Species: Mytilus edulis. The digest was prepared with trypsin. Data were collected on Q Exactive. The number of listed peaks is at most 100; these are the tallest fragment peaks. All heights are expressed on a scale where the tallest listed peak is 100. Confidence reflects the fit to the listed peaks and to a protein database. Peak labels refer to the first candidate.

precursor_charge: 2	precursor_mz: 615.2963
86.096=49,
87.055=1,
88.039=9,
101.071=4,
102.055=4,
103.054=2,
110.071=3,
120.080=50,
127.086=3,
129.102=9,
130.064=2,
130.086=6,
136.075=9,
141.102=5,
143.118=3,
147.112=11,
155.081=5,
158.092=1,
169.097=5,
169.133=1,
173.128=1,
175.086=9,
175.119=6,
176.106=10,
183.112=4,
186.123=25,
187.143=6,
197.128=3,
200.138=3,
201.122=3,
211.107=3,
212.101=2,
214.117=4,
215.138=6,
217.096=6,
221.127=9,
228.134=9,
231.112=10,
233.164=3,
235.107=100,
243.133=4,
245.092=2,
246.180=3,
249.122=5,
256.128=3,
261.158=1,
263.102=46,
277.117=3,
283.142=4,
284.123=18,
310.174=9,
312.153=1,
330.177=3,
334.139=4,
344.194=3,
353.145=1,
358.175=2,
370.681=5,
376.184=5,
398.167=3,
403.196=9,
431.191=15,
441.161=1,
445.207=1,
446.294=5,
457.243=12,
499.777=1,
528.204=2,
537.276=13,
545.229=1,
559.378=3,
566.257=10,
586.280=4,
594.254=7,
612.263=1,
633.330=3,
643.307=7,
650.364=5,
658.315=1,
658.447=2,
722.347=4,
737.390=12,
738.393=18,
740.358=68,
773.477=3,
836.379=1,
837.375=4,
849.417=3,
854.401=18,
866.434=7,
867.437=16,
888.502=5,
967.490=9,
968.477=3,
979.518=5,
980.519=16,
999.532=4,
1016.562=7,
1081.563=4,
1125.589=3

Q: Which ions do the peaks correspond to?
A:
  147.112 y1 +K
  310.174 y2 +Y
  457.243 y3 +F
  586.280 y4 +E
  643.307 y5 +G
  740.358 y6 +P
  370.681 y6^2
  854.401 y7 +N
  967.490 y8 +L
  263.102 b2 +DF
  376.184 b3 +L
  129.102 y1-H2O
  130.086 y1-NH3
  722.347 y6-H2O
  837.375 y7-NH3
  245.092 b2-H2O
  358.175 b3-H2O
  88.039 a1
  235.107 a2
  127.086 int(PG-CO)
  155.081 int(PG)
  200.138 int(LN-CO)
  212.101 int(NP)
  228.134 int(LN)
  233.164 int(FL-CO)
  249.122 int(EF-CO)
  261.158 int(FL)
  277.117 int(EF)
  284.123 int(PGE)
  334.139 int(GEF)
  398.167 int(NPGE)
  431.191 int(PGEF)
  594.254 int(PGEFY)
  86.096 imm(L/I)
  87.055 imm(N)
  102.055 imm(E)
  120.080 imm(F)
  136.075 imm(Y)

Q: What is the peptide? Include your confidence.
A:
1) DFLNPGEFYK (0.99)

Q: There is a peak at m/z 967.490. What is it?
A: The m/z 967.490 peak is y8, meaning the last 8 residues (LNPGEFYK), charge 1+.